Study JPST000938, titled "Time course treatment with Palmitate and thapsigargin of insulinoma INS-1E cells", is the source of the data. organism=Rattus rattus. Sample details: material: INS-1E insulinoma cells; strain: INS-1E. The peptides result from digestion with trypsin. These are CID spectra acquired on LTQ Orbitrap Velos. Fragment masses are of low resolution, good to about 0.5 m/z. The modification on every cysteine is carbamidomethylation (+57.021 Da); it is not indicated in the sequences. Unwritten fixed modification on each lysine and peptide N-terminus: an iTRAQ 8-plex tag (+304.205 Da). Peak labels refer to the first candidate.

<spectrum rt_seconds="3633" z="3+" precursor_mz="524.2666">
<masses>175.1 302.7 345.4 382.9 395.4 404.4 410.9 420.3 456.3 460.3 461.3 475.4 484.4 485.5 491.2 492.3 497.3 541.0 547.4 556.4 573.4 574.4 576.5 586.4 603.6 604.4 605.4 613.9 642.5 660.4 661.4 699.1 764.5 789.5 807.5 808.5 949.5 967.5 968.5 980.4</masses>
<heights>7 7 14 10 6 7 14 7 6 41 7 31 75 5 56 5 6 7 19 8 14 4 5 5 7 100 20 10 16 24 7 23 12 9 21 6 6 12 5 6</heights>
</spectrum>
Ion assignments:
175.1: y1 +R
345.4: y3 +GL
460.3: y4 +D
573.4: y5 +L
660.4: y6 +S
807.5: y7 +M(ox)
404.4: y7^2+
967.5: y8 +C
484.4: y8^2+
541.0: y9^2+ +I
420.3: b1 +D
604.4: b3 +AI
764.5: b4 +C
382.9: b4^2+
456.3: b5^2+ +M(ox)
613.9: b8^2+ +SLD
642.5: b9^2+ +G
699.1: b10^2+ +L
789.5: y7-18
395.4: y7-18^2+
949.5: y8-18
475.4: y8-18^2+
586.4: b3-18
980.4: b6-18
547.4: b7-18^2+
491.2: b2 or b6-18^2+
461.3: y4 isotope
574.4: y5 isotope
605.4: b3 isotope
661.4: y6 isotope
808.5: y7 isotope
968.5: y8 isotope
Best match: DAICM(ox)SLDGLR - 99%
Elemental formula: C57[13C]7H111N18[15N]O22S2
Calculated mass: 1569.7798 Da
Precursor mass error: -1.1 ppm
Intensity explained: 91%
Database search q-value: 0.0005
Precursor neutral mass: 1569.778 Da
Order taken from the database: none